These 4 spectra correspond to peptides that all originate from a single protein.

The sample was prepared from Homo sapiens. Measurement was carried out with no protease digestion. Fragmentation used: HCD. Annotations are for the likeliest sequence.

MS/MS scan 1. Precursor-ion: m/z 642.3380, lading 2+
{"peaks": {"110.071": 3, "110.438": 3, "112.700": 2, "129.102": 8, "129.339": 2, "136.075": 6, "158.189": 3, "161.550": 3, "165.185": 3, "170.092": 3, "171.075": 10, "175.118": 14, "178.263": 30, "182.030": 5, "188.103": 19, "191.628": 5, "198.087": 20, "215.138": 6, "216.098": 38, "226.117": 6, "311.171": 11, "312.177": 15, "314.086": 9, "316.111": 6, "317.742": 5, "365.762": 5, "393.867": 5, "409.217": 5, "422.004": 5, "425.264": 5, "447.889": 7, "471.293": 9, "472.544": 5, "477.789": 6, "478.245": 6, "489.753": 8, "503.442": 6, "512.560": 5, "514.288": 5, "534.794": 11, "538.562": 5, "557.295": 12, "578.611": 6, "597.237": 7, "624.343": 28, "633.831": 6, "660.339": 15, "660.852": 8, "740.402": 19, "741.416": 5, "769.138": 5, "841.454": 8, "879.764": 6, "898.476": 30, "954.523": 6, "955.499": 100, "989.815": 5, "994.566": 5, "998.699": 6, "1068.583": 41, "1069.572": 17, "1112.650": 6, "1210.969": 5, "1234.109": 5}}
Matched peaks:
m/z 175.118: y1 +R
m/z 312.177: y2 +H
m/z 425.264: y3 +I
m/z 740.402: y6 +SEV
m/z 841.454: y7 +T
m/z 898.476: y8 +G
m/z 955.499: y9 +G
m/z 478.245: y9 2+
m/z 1068.583: y10 +L
m/z 534.794: y10 2+
m/z 216.098: b2 +NT
m/z 198.087: b2-H2O
m/z 311.171: b3-H2O
m/z 188.103: a2
m/z 633.831: prec-NH3 2+
m/z 215.138: int(TL)
m/z 110.071: imm H
Top hit: NTLGGTSEVIHR, 99%

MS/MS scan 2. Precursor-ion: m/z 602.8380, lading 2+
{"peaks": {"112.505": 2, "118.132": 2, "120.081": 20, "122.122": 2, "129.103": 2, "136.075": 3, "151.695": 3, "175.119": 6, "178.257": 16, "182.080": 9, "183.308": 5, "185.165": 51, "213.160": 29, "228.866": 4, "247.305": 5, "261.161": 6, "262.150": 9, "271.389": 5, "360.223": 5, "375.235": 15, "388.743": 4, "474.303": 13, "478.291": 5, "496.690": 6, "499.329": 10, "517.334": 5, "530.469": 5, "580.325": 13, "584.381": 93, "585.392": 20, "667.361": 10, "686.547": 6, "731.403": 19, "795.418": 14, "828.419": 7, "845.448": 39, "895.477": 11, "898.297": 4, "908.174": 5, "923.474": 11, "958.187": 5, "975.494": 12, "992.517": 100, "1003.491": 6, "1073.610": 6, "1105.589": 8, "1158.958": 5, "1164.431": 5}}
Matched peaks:
m/z 175.119: y1 +R
m/z 262.150: y2 +S
m/z 375.235: y3 +I
m/z 474.303: y4 +V
m/z 731.403: y6 +QE
m/z 845.448: y7 +N
m/z 992.517: y8 +F
m/z 1105.589: y9 +I
m/z 213.160: b2 +VI
m/z 360.223: b3 +F
m/z 828.419: y7-NH3
m/z 975.494: y8-NH3
m/z 185.165: a2
m/z 261.161: int(IF)
m/z 120.081: imm F
Top hit: VIFNQEVISR, 99%

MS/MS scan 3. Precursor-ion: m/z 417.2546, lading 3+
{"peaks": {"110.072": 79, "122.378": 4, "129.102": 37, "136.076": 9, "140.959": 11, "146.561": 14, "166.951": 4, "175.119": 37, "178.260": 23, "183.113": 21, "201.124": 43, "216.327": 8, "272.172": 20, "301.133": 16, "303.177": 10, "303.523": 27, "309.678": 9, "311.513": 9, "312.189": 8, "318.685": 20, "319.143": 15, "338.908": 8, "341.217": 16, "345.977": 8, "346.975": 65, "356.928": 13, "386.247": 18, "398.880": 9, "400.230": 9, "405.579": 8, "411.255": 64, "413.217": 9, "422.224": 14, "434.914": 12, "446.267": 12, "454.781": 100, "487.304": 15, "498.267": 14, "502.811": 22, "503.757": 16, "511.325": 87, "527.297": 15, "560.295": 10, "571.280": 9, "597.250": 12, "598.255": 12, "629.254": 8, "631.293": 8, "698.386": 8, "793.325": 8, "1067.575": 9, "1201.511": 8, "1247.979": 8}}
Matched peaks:
m/z 175.119: y1 +R
m/z 303.177: y2 +Q
m/z 487.304: y4 +AL
m/z 386.247: y6 2+ +RK
m/z 454.781: y7 2+ +H
m/z 303.523: y7 3+
m/z 511.325: y8 2+ +I
m/z 341.217: y8 3+
m/z 446.267: y7-NH3 2+
m/z 502.811: y8-NH3 2+
m/z 201.124: a2
m/z 411.255: prec-H2O 3+
m/z 110.072: imm H
Top hit: EVIHRKALQR, 99%

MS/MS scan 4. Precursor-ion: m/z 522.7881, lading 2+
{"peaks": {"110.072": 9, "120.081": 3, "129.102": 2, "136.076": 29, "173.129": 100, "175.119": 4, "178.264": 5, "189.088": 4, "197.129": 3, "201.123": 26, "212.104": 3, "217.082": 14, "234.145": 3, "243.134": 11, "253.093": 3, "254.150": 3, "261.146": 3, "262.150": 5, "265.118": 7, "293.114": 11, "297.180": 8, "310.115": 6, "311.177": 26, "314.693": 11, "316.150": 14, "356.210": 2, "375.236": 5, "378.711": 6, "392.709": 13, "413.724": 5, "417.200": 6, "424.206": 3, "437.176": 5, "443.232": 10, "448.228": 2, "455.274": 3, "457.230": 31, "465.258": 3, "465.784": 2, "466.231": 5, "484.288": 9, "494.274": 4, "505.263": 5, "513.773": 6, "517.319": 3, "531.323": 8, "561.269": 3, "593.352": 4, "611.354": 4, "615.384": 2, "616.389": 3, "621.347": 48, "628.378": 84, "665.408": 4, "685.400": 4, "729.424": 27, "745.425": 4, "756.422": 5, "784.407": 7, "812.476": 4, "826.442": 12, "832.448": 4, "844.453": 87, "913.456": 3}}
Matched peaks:
m/z 175.119: y1 +R
m/z 262.150: y2 +S
m/z 375.236: y3 +I
m/z 531.323: y5 +GV
m/z 628.378: y6 +P
m/z 314.693: y6 2+
m/z 729.424: y7 +T
m/z 844.453: y8 +D
m/z 201.123: b2 +SI
m/z 316.150: b3 +D
m/z 417.200: b4 +T
m/z 611.354: y6-NH3
m/z 356.210: y7-H2O 2+
m/z 826.442: y8-H2O
m/z 413.724: y8-H2O 2+
m/z 173.129: a2
m/z 189.088: int(DT-CO)
m/z 217.082: int(DT)
m/z 254.150: int(PGV)
Top hit: SIDTPGVISR, 99%

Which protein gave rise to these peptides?
Paired amphipathic helix protein Sin3a (SIN3A, Q96ST3).

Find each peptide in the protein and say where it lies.
SIDTPGVISR (158-167), VIFNQEVISR (488-497), NTLGGTSEVIHR (655-666), EVIHRKALQR (662-671).

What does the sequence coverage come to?
37 of 1273 residues covered (3%).